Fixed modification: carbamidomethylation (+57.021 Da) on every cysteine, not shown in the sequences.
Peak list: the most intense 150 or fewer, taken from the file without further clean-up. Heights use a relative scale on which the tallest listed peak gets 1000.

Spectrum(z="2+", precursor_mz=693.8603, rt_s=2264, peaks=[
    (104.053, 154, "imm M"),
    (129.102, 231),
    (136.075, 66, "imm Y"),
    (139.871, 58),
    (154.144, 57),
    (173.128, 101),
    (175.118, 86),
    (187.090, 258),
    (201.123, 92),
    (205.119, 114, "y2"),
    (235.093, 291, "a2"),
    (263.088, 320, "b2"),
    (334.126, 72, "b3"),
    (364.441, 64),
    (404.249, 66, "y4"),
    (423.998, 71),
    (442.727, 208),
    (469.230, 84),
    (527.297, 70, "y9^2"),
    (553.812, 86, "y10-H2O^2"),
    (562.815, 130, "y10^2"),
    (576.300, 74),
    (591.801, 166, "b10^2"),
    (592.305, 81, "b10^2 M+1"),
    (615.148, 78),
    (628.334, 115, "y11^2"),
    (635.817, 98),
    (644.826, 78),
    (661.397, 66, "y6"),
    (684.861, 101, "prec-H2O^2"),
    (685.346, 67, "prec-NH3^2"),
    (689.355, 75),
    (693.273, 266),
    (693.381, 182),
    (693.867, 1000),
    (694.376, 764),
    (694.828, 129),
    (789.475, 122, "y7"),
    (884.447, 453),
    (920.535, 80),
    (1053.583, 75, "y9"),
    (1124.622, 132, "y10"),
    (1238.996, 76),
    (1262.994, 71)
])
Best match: MMATYKEKKASV
Match confidence: confident
Runners-up: none close
Modifications: none | Chemical formula: C60H103N15O18S2 | Monoisotopic mass: 1385.7047 Da | Precursor error: +1.0 ppm | Intensity explained: 33% | Bond coverage: 7 of 11 | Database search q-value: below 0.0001 | Neutral mass: 1385.706 Da | Order not shown by the fragments: T4-Y5, E7-K8, K9-A10, S11-V12

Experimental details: The study covers Homo sapiens and Mus musculus. The protease here was trypsin. Which instrument? Q Exactive.